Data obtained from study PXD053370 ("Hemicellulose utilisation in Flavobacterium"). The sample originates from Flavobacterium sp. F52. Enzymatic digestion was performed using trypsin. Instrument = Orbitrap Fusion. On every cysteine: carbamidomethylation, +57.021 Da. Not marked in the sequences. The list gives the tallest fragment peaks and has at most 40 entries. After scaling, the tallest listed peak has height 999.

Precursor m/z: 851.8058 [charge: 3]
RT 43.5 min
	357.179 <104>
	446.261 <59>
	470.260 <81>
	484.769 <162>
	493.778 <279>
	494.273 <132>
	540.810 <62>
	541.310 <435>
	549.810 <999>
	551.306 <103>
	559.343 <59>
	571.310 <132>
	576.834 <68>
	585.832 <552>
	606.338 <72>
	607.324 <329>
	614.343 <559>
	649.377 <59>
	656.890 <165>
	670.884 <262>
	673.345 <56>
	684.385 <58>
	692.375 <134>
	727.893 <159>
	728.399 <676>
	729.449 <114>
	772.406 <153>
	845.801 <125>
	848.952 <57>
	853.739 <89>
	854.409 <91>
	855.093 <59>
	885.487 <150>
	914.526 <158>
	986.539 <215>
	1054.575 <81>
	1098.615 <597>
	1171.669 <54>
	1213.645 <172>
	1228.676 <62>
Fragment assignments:
* 446.26 = y4
* 559.34 = y5
* 729.45 = y7
* 914.53 = y10
* 1098.62 = y12
* 549.81 = y12^2
* 1213.65 = y13
* 607.32 = y13^2
* 692.38 = y15^2
* 727.89 = y16^2
* 673.35 = b6
* 772.41 = b7
* 885.49 = b8
* 986.54 = b9
* 493.78 = b9^2
* 585.83 = b11^2
* 614.34 = b12^2
* 670.88 = b13^2
* 728.40 = b14^2
* 848.95 = b17^2
* 1054.58 = b22^2
* 540.81 = y12-H2O^2
* 484.77 = b9-H2O^2
* 541.31 = b10-H2O^2
* 576.83 = b11-H2O^2
* 845.80 = prec-H2O^3
Best hit: SANRPFVLTIAGLDPSGGAGILADIK (confidence 99%)
Modified residues: none
Formula: C114H189N31O35
Mass error: -0.3 ppm
Matched intensity: 84%
Precursor neutral mass: 2552.396 Da